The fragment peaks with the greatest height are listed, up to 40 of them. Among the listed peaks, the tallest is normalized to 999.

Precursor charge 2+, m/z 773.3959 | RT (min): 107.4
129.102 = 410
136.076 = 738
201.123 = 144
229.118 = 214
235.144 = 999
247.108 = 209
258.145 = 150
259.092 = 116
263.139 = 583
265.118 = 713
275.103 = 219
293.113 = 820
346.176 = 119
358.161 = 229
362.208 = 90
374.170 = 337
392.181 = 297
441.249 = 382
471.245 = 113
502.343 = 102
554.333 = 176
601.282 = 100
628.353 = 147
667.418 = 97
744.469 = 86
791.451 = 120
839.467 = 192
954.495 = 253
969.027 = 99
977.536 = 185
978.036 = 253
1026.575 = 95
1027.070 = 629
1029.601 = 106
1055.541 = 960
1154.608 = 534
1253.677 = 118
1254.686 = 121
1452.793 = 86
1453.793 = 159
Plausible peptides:
1) EYVVTDGDIIFFK | 0.99
Precursor mass error: +0.6 ppm | Bonds covered: 8 of 12 | Organism: Chlamydomonas reinhardtii
Peak annotations: 129.10 y1-18; 136.08 immonium Y; 201.12 internal VT; 229.12 internal DI; 235.14 internal YV-28; 263.14 internal YV; 265.12 a2; 275.10 b2-18; 293.11 b2; 362.21 internal YVV; 374.17 b3-18; 392.18 b3; 441.25 y3; 554.33 y4; 667.42 y5; 839.47 y7; 954.50 y8; 1055.54 y9; 1154.61 y10; 1253.68 y11; 1254.69 y11+i

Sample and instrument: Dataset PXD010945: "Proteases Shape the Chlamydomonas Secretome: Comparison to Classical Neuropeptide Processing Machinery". Sample species: Chlamydomonas reinhardtii. Recorded for this sample: material: soluble secretome of mating gametes; extract: SDS-PAGE gel slice, tryptic digest. Digest: trypsin. Data acquired on Orbitrap Fusion.